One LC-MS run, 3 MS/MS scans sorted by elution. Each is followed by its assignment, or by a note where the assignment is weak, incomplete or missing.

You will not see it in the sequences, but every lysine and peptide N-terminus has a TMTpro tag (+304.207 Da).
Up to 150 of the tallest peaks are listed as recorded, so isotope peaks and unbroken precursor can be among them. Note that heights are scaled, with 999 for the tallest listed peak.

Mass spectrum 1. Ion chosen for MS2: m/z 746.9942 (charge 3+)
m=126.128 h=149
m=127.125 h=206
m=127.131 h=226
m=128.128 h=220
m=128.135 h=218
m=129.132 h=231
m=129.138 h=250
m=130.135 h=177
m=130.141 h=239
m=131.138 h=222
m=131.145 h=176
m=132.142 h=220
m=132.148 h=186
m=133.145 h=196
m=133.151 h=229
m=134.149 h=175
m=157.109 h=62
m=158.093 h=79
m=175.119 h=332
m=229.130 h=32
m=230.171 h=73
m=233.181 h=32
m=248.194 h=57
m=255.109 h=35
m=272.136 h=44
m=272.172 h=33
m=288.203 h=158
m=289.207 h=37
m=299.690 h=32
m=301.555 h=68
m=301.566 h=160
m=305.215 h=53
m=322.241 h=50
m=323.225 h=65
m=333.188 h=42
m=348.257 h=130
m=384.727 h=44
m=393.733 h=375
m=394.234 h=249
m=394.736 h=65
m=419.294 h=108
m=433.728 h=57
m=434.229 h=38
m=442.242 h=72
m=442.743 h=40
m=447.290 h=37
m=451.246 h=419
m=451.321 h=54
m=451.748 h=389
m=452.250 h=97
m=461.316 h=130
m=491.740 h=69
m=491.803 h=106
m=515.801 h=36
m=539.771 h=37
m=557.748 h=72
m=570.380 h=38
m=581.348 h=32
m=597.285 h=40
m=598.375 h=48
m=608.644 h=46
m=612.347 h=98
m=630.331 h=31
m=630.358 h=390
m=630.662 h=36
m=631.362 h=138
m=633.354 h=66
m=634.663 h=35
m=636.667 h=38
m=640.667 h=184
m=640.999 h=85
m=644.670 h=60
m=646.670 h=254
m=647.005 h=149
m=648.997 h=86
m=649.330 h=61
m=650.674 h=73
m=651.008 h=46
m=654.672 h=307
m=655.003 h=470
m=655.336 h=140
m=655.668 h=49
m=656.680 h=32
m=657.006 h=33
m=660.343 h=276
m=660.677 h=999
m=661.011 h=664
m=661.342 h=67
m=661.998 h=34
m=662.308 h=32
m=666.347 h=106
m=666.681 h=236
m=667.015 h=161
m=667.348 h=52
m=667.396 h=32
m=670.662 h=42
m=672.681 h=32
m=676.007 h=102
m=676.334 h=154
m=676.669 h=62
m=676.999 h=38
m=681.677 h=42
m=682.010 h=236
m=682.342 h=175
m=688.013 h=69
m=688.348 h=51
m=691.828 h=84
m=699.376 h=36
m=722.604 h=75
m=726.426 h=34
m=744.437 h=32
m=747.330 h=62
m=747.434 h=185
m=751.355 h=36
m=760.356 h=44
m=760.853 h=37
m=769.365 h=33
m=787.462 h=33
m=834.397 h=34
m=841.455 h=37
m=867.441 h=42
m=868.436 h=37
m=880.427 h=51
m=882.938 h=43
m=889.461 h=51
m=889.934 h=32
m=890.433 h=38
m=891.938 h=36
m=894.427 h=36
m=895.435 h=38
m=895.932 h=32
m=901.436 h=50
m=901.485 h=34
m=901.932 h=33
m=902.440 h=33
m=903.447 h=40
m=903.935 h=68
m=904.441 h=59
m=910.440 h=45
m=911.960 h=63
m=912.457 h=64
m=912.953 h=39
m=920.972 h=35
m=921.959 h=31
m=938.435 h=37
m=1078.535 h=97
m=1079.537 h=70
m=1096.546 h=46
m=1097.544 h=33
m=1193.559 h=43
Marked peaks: 175.119 (y1+ +R), 333.188 (y3+ +SA), 630.358 (y6+ +PSI), 393.733 (y7++ +R), 901.485 (y8+ +D), 451.246 (y8++), 461.316 (b1+ +R), 598.375 (b2+ +H), 299.690 (b2++), 157.109 (y1-H2O+), 158.093 (y1-NH3+), 229.130 (y2-NH3+), 612.347 (y6-H2O+), 384.727 (y7-H2O++), 442.242 (y8-H2O++), 581.348 (b2-NH3+), 667.396 (b3-H3PO4+), 834.397 (b4-H3PO4+), 570.380 (a2+), 305.215 (cleaved tag), 126.128 (reporter), 127.125 (reporter), 127.131 (reporter), 128.128 (reporter), 128.135 (reporter), 129.132 (reporter), 129.138 (reporter), 130.135 (reporter), 130.141 (reporter), 131.138 (reporter), 131.145 (reporter), 132.142 (reporter), 132.148 (reporter), 133.145 (reporter), 133.151 (reporter), 134.149 (reporter), 394.234 (y7++ isotope), 394.736 (y7++ 2nd isotope), 442.743 (y8-H2O++ isotope), 451.748 (y8++ isotope), 452.250 (y8++ 2nd isotope), 631.362 (y6+ isotope)
Proposed peptides:
#1 RHS(ph)S(ph)GSM(ox)DDRPSISAR (weak, 50%)
#2 RHS(ph)SGS(ph)M(ox)DDRPSISAR (very weak, 25%)
#3 RHSS(ph)GS(ph)M(ox)DDRPSISAR (very weak, 25%)

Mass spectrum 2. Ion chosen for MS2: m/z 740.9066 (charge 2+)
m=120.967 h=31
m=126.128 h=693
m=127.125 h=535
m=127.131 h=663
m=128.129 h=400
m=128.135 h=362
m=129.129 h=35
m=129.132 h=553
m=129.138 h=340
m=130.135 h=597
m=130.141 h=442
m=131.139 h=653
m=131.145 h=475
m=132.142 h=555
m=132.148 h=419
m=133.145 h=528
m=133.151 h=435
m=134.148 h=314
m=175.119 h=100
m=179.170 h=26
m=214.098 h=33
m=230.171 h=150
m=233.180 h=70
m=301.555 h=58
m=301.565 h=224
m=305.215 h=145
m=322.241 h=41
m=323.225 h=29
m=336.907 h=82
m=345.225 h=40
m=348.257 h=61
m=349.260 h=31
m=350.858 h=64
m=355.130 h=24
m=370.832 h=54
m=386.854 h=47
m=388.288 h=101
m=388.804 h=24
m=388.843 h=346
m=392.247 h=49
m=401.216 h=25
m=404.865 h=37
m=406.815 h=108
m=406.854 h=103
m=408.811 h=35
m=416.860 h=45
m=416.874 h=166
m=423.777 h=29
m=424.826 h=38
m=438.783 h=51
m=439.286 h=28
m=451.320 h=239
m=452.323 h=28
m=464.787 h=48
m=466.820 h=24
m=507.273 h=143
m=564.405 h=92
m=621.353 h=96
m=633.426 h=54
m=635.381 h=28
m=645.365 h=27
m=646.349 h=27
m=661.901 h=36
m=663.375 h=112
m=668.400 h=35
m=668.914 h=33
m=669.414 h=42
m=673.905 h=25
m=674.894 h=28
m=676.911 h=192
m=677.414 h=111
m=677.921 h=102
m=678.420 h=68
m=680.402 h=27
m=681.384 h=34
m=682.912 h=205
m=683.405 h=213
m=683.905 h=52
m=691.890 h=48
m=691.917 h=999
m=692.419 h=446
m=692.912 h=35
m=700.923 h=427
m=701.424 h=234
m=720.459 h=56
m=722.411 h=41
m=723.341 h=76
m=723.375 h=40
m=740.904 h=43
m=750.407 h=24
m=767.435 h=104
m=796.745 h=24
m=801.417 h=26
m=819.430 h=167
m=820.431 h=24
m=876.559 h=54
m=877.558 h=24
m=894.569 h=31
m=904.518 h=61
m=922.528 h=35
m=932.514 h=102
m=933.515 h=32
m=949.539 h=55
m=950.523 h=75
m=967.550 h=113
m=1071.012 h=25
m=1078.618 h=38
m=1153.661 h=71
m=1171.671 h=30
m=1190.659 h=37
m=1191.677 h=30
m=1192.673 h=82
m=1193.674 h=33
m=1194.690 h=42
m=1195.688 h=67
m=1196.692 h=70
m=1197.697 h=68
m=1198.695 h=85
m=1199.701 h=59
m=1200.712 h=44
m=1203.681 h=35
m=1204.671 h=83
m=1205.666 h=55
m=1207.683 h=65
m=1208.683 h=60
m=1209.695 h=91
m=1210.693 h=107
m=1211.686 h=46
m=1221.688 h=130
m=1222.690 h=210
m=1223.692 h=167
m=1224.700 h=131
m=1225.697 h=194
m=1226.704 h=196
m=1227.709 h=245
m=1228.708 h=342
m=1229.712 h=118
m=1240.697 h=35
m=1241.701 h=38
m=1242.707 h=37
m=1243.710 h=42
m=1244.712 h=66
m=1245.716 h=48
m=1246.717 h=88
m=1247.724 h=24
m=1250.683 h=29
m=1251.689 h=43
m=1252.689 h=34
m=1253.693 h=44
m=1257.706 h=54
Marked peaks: 451.320 (y1+ +K), 564.405 (y2+ +L), 392.247 (b1+ +S), 507.273 (b2+ +D), 663.375 (b3+ +R), 750.407 (b4+ +S), 633.426 (y3-H3PO4+), 720.459 (y4-H3PO4+), 876.559 (y5-H3PO4+), 438.783 (y5-H3PO4++), 645.365 (b3-H2O+), 646.349 (b3-NH3+), 819.430 (b5-H3PO4+), 932.514 (b6-H3PO4+), 635.381 (a3+), 722.411 (a4+), 691.917 (p-H3PO4++), 740.904 (p++), 305.215 (cleaved tag), 126.128 (reporter), 127.125 (reporter), 127.131 (reporter), 128.129 (reporter), 128.135 (reporter), 129.129 (reporter), 129.132 (reporter), 129.138 (reporter), 130.135 (reporter), 130.141 (reporter), 131.139 (reporter), 131.145 (reporter), 132.142 (reporter), 132.148 (reporter), 133.145 (reporter), 133.151 (reporter), 134.148 (reporter), 439.286 (y5-H3PO4++ isotope), 452.323 (y1+ isotope), 692.419 (p-H3PO4++ isotope), 820.431 (b5-H3PO4+ isotope), 877.558 (y5-H3PO4+ isotope), 933.515 (b6-H3PO4+ isotope)
Proposed peptides:
#1 SDRSS(ph)LK (strong, 85%)
#2 SDRS(ph)SLK (very weak, 15%)

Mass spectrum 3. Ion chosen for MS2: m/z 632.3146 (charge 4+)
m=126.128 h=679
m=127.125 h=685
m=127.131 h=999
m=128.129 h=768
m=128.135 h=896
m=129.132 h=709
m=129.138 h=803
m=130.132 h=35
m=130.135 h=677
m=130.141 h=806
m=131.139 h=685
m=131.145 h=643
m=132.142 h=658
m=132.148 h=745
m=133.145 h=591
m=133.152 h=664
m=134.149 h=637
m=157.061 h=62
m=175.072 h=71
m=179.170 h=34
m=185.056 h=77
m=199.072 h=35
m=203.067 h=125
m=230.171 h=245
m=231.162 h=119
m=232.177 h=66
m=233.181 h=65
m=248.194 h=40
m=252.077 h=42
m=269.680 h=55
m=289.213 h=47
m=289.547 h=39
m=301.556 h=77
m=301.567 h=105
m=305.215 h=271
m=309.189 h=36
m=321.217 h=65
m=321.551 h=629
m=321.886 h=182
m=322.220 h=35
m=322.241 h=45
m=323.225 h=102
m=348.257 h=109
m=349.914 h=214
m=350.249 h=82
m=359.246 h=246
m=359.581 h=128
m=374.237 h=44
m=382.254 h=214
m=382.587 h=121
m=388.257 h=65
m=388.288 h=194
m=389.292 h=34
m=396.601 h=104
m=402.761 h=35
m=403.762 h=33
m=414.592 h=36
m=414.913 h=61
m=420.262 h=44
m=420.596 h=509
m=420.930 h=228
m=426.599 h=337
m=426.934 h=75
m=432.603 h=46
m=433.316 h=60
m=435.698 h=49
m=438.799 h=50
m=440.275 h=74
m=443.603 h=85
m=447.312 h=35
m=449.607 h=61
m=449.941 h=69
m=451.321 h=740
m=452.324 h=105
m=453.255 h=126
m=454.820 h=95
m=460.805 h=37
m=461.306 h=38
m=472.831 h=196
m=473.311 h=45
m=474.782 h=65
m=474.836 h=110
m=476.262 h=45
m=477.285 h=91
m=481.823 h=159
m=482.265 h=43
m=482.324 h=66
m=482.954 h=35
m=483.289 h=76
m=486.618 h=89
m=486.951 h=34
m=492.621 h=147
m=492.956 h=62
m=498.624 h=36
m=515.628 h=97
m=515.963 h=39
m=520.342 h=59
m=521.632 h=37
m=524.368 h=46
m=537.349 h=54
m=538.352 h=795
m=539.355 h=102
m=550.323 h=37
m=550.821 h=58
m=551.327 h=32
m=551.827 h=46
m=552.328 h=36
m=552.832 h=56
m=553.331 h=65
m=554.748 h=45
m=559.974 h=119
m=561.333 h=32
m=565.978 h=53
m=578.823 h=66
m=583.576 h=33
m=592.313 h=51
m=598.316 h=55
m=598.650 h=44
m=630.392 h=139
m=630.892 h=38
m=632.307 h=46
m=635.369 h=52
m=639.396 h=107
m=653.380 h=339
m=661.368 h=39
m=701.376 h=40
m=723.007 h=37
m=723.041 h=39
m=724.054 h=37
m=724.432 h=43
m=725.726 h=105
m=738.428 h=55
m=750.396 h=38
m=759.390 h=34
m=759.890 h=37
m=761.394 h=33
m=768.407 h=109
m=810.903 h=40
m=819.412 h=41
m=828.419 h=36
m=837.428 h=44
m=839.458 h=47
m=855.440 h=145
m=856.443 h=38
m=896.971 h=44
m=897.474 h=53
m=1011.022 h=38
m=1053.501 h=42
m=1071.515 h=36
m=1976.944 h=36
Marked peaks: 451.321 (y1+ +K), 538.352 (y2+ +S), 269.680 (y2++), 653.380 (y3+ +D), 768.407 (y4+ +D), 855.440 (y5+ +S), 231.162 (b1++ +R), 447.312 (b2++ +K), 520.342 (y2-H2O+), 635.369 (y3-H2O+), 750.396 (y4-H2O+), 837.428 (y5-H2O+), 1053.501 (y7-H3PO4+), 438.799 (b2-NH3++), 481.823 (b3-H3PO4++), 639.396 (b6-H3PO4++), 305.215 (cleaved tag), 126.128 (reporter), 127.125 (reporter), 127.131 (reporter), 128.129 (reporter), 128.135 (reporter), 129.132 (reporter), 129.138 (reporter), 130.132 (reporter), 130.135 (reporter), 130.141 (reporter), 131.139 (reporter), 131.145 (reporter), 132.142 (reporter), 132.148 (reporter), 133.145 (reporter), 133.152 (reporter), 134.149 (reporter), 452.324 (y1+ isotope), 482.324 (b3-H3PO4++ isotope), 539.355 (y2+ isotope), 856.443 (y5+ isotope)
Proposed peptides:
#1 RKS(ph)LSDS(ph)ESDDSK (moderate, 70%)
#2 RKS(ph)LSDSES(ph)DDSK (very weak, 15%)
#3 RKSLS(ph)DS(ph)ESDDSK (very weak, 5%)

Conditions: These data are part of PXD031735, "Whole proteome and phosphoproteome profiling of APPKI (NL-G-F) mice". The sample under study is from Mus musculus. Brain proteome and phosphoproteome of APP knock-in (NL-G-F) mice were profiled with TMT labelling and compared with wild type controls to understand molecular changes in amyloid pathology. Sample conditions: material: brain. Proteolysis: trypsin. Which instrument and fragmentation? Q Exactive HF and HCD.